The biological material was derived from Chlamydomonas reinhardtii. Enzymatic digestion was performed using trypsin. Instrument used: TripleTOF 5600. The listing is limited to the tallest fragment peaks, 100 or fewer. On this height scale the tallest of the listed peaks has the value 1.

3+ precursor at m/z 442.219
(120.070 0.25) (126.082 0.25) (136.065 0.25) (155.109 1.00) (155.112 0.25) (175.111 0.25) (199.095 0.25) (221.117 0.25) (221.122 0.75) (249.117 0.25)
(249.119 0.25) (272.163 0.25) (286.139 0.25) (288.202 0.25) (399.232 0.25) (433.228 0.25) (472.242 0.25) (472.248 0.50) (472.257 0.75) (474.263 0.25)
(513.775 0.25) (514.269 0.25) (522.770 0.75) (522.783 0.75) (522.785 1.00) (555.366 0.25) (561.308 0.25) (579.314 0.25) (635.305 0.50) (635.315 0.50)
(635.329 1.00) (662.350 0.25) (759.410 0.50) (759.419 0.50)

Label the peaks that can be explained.
288.202 y2 +LR
474.263 y4 +DA
561.308 y5 +S
662.350 y6 +T
759.410 y7 +P
522.770 y9++ +ER
579.314 y10++ +L
513.775 y9-H2O++
514.269 y9-NH3++
286.139 internal PTS
399.232 internal LER

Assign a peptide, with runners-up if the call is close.
S(ph)LERPTSDALR
Match confidence: 95%

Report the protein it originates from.
Translation initiation factor eIF2B subunit epsilon (CHLRE_12g502200v5, A0A2K3D371), residues 502 to 512.

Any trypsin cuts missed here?
No.

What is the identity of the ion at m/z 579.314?
m/z 579.314 represents y10++, namely the last 10 residues (LERPTSDALR), charge 2+.

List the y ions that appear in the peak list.
y2, y4, y5, y6, y7, y9 and y10.